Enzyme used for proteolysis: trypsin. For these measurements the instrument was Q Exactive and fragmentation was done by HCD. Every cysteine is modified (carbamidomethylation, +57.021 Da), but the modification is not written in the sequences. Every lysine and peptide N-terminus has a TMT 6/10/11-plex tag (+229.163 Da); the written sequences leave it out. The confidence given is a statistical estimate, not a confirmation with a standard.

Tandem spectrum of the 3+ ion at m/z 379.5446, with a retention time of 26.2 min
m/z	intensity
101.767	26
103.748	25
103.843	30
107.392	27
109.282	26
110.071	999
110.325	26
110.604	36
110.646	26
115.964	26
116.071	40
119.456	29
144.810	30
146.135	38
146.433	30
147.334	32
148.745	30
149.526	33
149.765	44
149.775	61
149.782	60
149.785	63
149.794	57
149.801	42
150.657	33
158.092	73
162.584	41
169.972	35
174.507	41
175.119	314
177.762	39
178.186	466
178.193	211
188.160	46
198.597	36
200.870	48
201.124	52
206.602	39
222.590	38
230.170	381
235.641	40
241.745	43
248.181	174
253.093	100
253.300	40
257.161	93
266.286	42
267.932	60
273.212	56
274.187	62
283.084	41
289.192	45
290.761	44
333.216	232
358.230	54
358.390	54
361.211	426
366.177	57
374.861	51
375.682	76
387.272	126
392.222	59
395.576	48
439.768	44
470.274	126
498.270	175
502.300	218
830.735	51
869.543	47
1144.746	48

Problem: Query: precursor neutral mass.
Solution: 1135.612 Da, i.e. (m/z − 1.00728) × 3.

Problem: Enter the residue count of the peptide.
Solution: Residue count: 7.

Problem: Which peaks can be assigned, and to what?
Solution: 175.119 [y1 +R], 274.187 [y2 +V], 387.272 [y3 +I], 502.300 [y4 +D], 361.211 [b1 +M], 498.270 [b2 +H], 375.682 [b4^2 +HD], 158.092 [y1-NH3], 257.161 [y2-NH3], 333.216 [a1], 470.274 [a2], 253.093 [HD internal], 366.177 [HDI internal], 110.071 [Imm-H], 230.170 [cleaved tag]

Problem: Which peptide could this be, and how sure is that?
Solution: MHHDIVR (prob. 99%)

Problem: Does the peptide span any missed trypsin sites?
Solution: No missed sites.

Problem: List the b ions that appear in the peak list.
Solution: b1, b2 and b4.

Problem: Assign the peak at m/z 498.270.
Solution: It is b2 at m/z 498.270: the first 2 residues (MH), charge 1+.